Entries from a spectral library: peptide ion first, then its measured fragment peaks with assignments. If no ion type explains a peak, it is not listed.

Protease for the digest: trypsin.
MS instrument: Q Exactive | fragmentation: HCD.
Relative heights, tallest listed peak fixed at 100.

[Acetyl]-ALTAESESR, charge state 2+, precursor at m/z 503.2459
102.0554 2 <imm E>; 114.0552 5 <b1>; 145.0974 14 <internal-TA-CO>; 155.0817 4 <internal-TA-H2O>; 158.0930 4 <y1-NH3>; 173.0925 14 <internal-TA>
175.1192 11 <y1>; 187.1446 14 <internal-LT-CO>; 197.1287 11 <internal-LT-H2O>; 199.1441 2 <a2>; 201.0873 3 <internal-AE>; 215.1398 7 <internal-LT>
217.0818 1 <internal-ES>; 227.1394 43 <b2>; 245.1245 5 <y2-NH3>; 262.1516 29 <y2>; 300.1927 2 <a3>; 302.1343 2 <internal-TAE>
310.1765 37 <b3-H2O>; 328.1877 10 <b3>; 381.2157 15 <b4-H2O>; 391.1941 6 <y3>; 437.7172 9 <y8-H2O^2>; 460.2131 1 <y4-H2O>
461.2001 2 <y4-NH3>; 478.2269 42 <y4>; 494.2393 9 <p-H2O^2>; 589.2581 9 <y5-H2O>; 607.2692 71 <y5>; 660.2958 4 <y6-H2O>
661.2814 2 <y6-NH3>; 678.3065 100 <y6>; 761.3435 8 <y7-H2O>; 762.3351 4 <y7-NH3>; 779.3540 89 <y7>; 874.4206 3 <y8-H2O>
892.4344 4 <y8>
Probability correct: 0.99

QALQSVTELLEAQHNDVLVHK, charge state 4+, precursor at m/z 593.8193
101.0714 19 <a1>; 102.0555 36 <imm E>; 110.0717 83 <imm H>; 129.1026 22 <y1-H2O>; 130.0868 12 <y1-NH3>; 147.1133 24 <y1>
159.1130 15 <internal-SV-CO>; 172.1082 9 <a2>; 173.1285 7 <internal-VT-CO>; 183.0767 8 <b2-NH3>; 187.1080 8 <internal-SV>; 199.1808 23 <internal-LL-CO>
200.1031 16 <b2>; 201.1230 13 <internal-VT>; 203.1028 22 <internal-TE-CO>; 213.0868 13 <internal-TE-H2O>; 215.1391 19 <internal-EL-CO>; 227.1755 11 <internal-LL>
231.0976 45 <internal-TE>; 242.1501 16 <internal-LQ>; 243.1341 24 <internal-EL>; 266.1614 33 <y2-H2O>; 284.1721 78 <y2>; 296.1615 14 <b3-NH3>
313.1877 29 <b3>; 344.1830 15 <internal-TEL>; 383.2429 22 <y3>; 423.2386 11 <b4-H2O>; 424.2195 15 <b4-NH3>; 441.2501 16 <b4>
481.2693 21 <y8^2>; 496.3244 16 <y4>; 510.2689 42 <b5-H2O>; 528.2797 37 <b5>; 536.2882 9 <y9-H2O^2>; 536.7819 11 <y9-NH3^2>
580.8126 47 <y10^2>; 609.3340 16 <b6-H2O>; 627.3484 13 <b6>; 636.3283 35 <y11-H2O^2>; 645.3343 81 <y11^2>; 692.8743 8 <y12-H2O^2>
693.3666 24 <y12-NH3^2>; 701.8765 100 <y12^2>; 711.3751 13 <b7-NH3>; 749.4191 7 <y13-H2O^2>; 749.9070 9 <y13-NH3^2>; 758.4185 56 <y13^2>
813.9326 12 <y14-H2O^2>; 814.4346 14 <y14-NH3^2>; 822.9410 29 <y14^2>; 824.4639 27 <y7>; 839.4281 18 <b8-H2O>; 857.4423 18 <b8>
864.9519 7 <y15-NH3^2>; 873.4651 52 <y15^2>; 961.5214 35 <y8>; 1289.6674 10 <y11>
Probability correct: 0.99